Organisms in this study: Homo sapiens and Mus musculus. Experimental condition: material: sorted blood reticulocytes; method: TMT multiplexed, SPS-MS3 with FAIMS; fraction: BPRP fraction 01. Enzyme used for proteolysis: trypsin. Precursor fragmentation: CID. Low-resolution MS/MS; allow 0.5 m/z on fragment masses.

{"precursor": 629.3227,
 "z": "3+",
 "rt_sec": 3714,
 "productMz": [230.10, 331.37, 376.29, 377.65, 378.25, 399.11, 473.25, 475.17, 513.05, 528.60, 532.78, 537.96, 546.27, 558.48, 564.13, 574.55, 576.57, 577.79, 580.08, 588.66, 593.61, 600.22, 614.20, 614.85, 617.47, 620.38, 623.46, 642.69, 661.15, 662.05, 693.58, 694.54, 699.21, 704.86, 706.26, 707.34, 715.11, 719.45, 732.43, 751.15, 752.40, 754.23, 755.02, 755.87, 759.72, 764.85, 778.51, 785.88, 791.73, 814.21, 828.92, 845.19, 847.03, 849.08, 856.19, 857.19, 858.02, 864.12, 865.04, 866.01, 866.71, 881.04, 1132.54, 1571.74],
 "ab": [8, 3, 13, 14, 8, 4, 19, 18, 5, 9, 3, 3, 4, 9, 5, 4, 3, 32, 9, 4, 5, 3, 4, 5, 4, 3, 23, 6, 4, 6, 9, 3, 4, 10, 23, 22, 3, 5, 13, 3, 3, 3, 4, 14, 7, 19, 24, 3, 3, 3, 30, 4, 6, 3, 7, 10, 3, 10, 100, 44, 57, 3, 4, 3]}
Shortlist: unidentified